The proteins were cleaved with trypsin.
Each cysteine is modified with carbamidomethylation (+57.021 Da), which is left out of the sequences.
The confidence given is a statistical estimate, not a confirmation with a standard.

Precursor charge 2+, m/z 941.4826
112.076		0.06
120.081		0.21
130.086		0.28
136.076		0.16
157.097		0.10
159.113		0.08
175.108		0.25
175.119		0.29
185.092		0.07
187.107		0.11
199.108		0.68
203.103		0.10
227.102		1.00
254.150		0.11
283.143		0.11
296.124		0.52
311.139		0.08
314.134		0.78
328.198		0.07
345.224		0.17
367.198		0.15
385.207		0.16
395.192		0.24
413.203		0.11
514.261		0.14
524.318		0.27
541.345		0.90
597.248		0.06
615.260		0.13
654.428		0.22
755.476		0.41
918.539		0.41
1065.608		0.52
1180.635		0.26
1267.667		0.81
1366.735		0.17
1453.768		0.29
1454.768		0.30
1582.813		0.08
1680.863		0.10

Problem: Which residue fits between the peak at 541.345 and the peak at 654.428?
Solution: Gap of 113.083 observed, consistent with residue mass 113.084 for leucine or isoleucine (L/I).

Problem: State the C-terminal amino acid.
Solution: R, arginine.

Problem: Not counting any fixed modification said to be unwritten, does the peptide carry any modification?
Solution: Negative.

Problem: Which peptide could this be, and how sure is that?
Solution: TTPESVSDFYTLPVGIR
Probability correct: 99%

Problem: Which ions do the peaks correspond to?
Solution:
y_1	175.119
y_3	345.224
y_5	541.345
y_6	654.428
y_7	755.476
y_8	918.539
y_9	1065.608
y_10	1180.635
y_11	1267.667
y_12	1366.735
y_13	1453.768
y_14	1582.813
b_2	203.103
y_3-NH3	328.198
y_5-NH3	524.318
b_2-H2O	185.092
a_2	175.108
VG internal	157.097
SV-CO internal	159.113
SV internal	187.107
TP internal	199.108
PE internal	227.102
PVG internal	254.150
FY-CO internal	283.143
PES-H2O internal	296.124
FY internal	311.139
PES internal	314.134
PESV internal	413.203
PESVSD internal	615.260
imm. F	120.081
imm. Y	136.076
y_13 isotope	1454.768

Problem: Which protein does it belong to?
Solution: Beta-glucuronidase (Gusb, P06760), residues 307 to 323.